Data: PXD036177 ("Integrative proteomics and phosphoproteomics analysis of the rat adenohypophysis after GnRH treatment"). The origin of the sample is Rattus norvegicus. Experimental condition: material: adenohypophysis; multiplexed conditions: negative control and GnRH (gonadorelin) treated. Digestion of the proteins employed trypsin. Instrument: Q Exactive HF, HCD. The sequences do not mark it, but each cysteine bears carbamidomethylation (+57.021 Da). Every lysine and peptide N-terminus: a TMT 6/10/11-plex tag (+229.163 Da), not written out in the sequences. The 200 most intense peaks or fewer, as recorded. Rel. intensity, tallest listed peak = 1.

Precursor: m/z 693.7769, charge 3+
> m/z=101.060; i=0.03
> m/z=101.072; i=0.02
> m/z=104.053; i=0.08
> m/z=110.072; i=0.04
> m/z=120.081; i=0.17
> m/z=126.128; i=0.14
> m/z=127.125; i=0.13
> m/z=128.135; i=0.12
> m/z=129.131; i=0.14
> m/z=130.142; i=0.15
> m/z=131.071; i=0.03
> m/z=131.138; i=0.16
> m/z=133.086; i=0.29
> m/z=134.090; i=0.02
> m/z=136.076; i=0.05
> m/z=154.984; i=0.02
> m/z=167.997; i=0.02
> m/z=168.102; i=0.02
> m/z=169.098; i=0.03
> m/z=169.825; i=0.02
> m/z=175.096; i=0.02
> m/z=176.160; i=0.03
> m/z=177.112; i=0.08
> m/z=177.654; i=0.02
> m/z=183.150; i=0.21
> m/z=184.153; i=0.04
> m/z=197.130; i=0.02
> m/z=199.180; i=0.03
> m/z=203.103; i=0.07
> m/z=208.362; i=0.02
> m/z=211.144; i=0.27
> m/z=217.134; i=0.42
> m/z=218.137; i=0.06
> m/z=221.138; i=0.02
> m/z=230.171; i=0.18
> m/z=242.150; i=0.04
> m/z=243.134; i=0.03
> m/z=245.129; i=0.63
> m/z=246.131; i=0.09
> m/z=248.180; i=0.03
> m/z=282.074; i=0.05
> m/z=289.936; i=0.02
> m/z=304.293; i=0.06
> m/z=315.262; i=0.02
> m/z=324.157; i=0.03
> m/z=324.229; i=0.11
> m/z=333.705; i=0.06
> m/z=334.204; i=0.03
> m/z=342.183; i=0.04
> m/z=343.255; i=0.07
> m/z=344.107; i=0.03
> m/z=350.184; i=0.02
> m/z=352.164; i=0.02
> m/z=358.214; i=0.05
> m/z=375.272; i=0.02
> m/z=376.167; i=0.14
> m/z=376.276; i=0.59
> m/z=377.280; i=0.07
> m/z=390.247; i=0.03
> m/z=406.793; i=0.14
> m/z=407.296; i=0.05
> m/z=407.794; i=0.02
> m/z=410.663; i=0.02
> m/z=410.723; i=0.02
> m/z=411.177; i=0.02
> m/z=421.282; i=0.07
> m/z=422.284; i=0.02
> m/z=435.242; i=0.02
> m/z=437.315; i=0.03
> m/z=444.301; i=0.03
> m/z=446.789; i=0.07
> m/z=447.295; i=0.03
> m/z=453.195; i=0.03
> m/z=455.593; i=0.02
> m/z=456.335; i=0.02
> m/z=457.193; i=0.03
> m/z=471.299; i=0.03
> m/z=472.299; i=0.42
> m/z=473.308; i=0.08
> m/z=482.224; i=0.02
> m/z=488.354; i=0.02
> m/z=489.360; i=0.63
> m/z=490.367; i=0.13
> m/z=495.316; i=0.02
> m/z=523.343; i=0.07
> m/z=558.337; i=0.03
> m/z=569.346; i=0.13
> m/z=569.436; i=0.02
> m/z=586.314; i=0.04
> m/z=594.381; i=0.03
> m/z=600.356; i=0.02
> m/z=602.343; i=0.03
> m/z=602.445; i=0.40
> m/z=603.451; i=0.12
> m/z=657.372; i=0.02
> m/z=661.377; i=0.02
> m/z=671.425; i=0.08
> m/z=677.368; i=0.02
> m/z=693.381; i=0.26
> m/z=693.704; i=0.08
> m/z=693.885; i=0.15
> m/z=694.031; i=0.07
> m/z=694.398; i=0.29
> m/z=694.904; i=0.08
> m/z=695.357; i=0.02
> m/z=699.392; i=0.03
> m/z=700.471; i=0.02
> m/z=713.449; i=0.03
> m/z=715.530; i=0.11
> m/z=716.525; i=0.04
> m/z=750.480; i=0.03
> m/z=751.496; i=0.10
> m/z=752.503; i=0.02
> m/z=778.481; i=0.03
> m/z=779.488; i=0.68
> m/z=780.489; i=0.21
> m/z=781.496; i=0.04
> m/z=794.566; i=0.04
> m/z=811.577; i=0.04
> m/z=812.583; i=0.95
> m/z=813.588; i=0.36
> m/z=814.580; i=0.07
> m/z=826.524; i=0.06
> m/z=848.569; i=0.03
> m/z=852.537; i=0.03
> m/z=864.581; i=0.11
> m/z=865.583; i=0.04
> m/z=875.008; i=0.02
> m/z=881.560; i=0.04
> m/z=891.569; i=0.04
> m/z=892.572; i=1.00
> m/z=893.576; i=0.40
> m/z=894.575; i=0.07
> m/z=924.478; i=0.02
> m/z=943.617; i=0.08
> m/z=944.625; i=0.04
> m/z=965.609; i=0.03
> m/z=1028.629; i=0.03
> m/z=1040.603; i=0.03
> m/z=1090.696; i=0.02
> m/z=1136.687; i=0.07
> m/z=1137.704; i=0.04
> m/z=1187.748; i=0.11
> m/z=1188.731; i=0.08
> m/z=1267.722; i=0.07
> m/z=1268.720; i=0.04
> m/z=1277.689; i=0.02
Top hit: LEPPLIPFMPLLIK
Estimated probability: 99%
Alternatives: none found
Modified residues: only the fixed ones | Precursor mass error: +5.1 ppm | Intensity explained: 74% | Bonds covered: 12 of 13 | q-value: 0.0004 | Species: Rattus norvegicus | Measured neutral mass: 2078.309 Da | Order taken from the database: P4-L5
Peak identities: 376.276 = y(1); 489.360 = y(2); 602.445 = y(3); 715.530 = y(4); 812.583 = y(5); 406.793 = y(5)++; 943.617 = y(6); 1090.696 = y(7); 1187.748 = y(8); 594.381 = y(8)++; 343.255 = b(1); 472.299 = b(2); 569.346 = b(3); 779.488 = b(5); 892.572 = b(6); 1136.687 = b(8); 1267.722 = b(9); 315.262 = a(1); 444.301 = a(2); 751.496 = a(5); 864.581 = a(6); 183.150 = int PL-CO; 211.144 = int PL; 217.134 = int PF-CO; 245.129 = int PF; 324.157 = int EPP; 324.229 = int PLI; 342.183 = int MPL; 358.214 = int IPF; 376.167 = int PFM; 421.282 = int PPLI; 437.315 = int PLLI; 471.299 = int LIPF; 699.392 = int PLIPFM; 104.053 = imm. M; 120.081 = imm. F; 230.171 = intact tag; 126.128 = reporter; 127.125 = reporter; 128.135 = reporter; 129.131 = reporter; 130.142 = reporter; 131.138 = reporter; 184.153 = int PL-CO iso1; 218.137 = int PF-CO iso1; 246.131 = int PF iso1; 377.280 = y(1) iso1; 407.296 = y(5)++ iso1; 407.794 = y(5)++ iso2; 422.284 = int PPLI iso1; 490.367 = y(2) iso1; 603.451 = y(3) iso1; 752.503 = a(5) iso1; 780.489 = b(5) iso1; 781.496 = b(5) iso2; 813.588 = y(5) iso1; 865.583 = a(6) iso1; 893.576 = b(6) iso1; 894.575 = b(6) iso2; 944.625 = y(6) iso1; 1268.720 = b(9) iso1